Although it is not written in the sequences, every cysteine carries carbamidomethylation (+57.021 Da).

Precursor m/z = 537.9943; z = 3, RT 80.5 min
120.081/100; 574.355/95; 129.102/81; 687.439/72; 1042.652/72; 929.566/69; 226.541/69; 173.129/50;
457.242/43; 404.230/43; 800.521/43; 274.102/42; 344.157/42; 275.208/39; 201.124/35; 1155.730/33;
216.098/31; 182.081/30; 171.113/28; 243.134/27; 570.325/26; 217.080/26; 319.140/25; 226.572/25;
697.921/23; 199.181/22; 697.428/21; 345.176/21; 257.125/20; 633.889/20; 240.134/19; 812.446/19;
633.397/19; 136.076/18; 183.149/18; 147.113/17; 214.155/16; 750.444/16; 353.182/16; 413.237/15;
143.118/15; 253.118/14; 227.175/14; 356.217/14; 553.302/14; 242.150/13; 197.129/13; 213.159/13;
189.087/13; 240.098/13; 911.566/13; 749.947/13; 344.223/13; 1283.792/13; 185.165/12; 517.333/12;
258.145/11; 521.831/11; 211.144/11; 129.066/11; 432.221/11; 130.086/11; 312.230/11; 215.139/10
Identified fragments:
y1-H2O	129.102
y1-NH3	130.086
int LG-CO	143.118
y1	147.113
int LG	171.113
a2	173.129
int II-CO	199.181
b2	201.124
int QI-CO	214.155
int IE-CO	215.139
int SQ	216.098
int II	227.175
int EK-H2O	240.134
int QI	242.150
int IE	243.134
int QQ	257.125
int EK	258.145
y2	275.208
int SQQ	344.157
y6++	344.223
int IIE	356.217
int EILG	413.237
b4	457.242
y4	517.333
y9++	521.831
b5-NH3	553.302
b5	570.325
y5	574.355
y11-H2O++	633.397
y11-NH3++	633.889
y6	687.439
y12-H2O++	697.428
y12-NH3++	697.921
y13++	749.947
y13++ M+1	750.444
y7	800.521
b7	812.446
y8-H2O	911.566
y8	929.566
y9	1042.652
y10	1155.730
y11	1283.792
Peptide matches:
#1 LSQQIIEILGLEKK (confidence 0.99)
Elemental formula: C73H130N18O22
Calculated mass: 1610.9607 Da
Precursor mass error: +0.2 ppm
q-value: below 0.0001
Protein's organism: Fervidobacterium pennivorans
Residues whose order the peaks leave open: L11-E12

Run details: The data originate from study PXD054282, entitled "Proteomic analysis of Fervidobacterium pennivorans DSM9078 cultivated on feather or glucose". The sample was obtained from Fervidobacterium pennivorans DSM 9078. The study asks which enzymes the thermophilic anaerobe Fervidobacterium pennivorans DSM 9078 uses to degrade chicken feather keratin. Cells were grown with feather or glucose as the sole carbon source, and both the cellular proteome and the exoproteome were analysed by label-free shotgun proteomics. Conditions of this sample: strain: DSM 9078; genome: CP003260. Peptides were generated by digestion with trypsin. Note that the instrument was Orbitrap Exploris 480.